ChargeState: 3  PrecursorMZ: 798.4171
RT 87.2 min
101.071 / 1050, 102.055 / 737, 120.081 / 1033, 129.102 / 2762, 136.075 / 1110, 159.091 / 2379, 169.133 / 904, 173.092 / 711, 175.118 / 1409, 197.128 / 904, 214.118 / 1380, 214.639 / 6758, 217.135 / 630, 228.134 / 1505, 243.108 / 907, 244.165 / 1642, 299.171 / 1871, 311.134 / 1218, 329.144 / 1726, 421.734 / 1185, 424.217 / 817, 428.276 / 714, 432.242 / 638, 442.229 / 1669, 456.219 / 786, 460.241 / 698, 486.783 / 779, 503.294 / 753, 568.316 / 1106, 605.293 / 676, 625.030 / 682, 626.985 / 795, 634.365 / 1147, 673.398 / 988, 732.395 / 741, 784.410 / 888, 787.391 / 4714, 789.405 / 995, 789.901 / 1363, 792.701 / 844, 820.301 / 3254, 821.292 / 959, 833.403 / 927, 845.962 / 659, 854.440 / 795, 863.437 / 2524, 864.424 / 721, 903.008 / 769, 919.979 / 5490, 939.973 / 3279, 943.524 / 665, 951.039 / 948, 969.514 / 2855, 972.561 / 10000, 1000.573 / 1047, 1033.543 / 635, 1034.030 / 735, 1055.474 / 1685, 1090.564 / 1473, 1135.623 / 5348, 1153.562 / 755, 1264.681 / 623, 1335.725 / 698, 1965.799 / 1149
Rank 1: VNNQVLFDQATYDKLLSEAPK, probability 99%
Elemental formula: C107H169N27O35
Theoretical neutral mass: 2392.2274 Da
Matched intensity: 29%
Backbone bonds with an ion: 11 of 20
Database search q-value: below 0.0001
What each peak is:
Q immonium: 101.071
E immonium: 102.055
F immonium: 120.081
y1-H2O: 129.102
Y immonium: 136.075
b2: 214.118
y2: 244.165
b3-NH3: 311.134
b4: 456.219
y13(2+): 732.395
y14(2+): 789.901
y15-H2O(2+): 854.440
y15(2+): 863.437
y16(2+): 919.979
y17(2+): 969.514
y9: 1000.573
y18(2+): 1033.543
y19(2+): 1090.564
y11: 1264.681
y12: 1335.725
Further peaks fit a co-eluting peptide: ATSSIYPLQNVFVR (2+, m/z 797.93): b2 173.092, y1 175.118, b5 460.241, y5 634.365, y8 972.561, y9 1135.623

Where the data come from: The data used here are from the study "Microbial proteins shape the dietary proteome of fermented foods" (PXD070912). The sample: material: tempeh; extract: SDS lysate, S-Trap tryptic peptides. Proteins were cut into peptides with trypsin. The spectra come from Orbitrap Exploris 480, and fragmentation was by HCD.